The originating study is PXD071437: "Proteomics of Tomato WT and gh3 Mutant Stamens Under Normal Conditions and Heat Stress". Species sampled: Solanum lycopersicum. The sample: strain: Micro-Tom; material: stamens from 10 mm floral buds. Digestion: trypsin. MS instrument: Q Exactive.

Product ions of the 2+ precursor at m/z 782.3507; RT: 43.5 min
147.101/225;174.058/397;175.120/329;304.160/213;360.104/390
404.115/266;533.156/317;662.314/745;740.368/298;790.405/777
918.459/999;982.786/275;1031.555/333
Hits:
* [+42.0106]-MDDEIQKTQEER (almost certain)
Modifications: acetylation on the N-terminus
Molecular formula: C62H102N18O27S
Monoisotopic mass: 1562.6883 Da
Error: -0.9 ppm
Matched intensity: 86%
Bonds covered: 8 of 11
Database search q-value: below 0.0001
Taxon: Solanum lycopersicum
Precursor neutral mass: 1562.687 Da
Stretches of unproven order: T8-E10
Assignments:
- b1, 174.058
- y1, 175.120
- y2, 304.160
- int(DDE), 360.104
- b3, 404.115
- b4, 533.156
- y5, 662.314
- y6, 790.405
- y7, 918.459
- y8, 1031.555